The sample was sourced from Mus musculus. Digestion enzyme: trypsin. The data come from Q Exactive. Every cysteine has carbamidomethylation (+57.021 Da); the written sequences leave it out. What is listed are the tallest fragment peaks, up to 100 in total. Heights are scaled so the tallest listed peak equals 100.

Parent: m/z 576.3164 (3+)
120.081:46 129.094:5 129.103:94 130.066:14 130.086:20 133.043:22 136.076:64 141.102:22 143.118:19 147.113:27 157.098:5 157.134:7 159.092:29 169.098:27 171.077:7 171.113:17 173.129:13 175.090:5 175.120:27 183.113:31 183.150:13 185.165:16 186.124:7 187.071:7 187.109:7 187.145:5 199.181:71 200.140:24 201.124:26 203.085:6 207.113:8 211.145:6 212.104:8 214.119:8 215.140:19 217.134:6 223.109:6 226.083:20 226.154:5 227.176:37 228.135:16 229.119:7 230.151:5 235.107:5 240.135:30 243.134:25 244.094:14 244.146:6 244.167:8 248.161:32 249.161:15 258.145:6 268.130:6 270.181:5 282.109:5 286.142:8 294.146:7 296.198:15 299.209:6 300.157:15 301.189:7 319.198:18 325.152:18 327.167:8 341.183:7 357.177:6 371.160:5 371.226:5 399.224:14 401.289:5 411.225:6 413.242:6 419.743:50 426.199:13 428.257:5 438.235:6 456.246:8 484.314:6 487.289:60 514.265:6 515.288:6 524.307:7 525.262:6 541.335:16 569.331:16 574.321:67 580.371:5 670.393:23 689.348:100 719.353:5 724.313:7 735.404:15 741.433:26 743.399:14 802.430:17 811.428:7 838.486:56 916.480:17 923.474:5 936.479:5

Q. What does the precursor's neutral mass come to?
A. The calculation (m/z − 1.00728) × 3 returns 1725.927 Da.

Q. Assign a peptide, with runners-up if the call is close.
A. LLEGVGLENLDSPAATK (0.99)

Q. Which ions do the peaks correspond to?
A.
mz,ion
147.113,y1+ +K
248.161,y2+ +T
319.198,y3+ +A
487.289,y5+ +PA
244.146,y5++
574.321,y6+ +S
689.348,y7+ +D
802.430,y8+ +L
916.480,y9+ +N
227.176,b2+ +LL
413.242,b4+ +EG
569.331,b6+ +VG
129.103,y1-H2O+
130.086,y1-NH3+
230.151,y2-H2O+
301.189,y3-H2O+
187.109,y4-NH3++
199.181,a2+
541.335,a6+
214.119,internal GVG
240.135,internal PAA
268.130,internal EGV-H2O
270.181,internal VGL
286.142,internal EGV
300.157,internal LEG
327.167,internal SPAA
341.183,internal PAAT
357.177,internal LEN
371.160,internal DSPA
399.224,internal LEGV

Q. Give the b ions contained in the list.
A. b2, b4 and b6.

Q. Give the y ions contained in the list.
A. y1, y2, y3, y5, y6, y7, y8 and y9.

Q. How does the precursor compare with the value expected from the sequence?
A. m/z (calc) = 576.3122; error = +7.2 ppm.

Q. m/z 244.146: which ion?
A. Peak at m/z 244.146, assigned y5++: the last 5 residues (PAATK), charge 2+.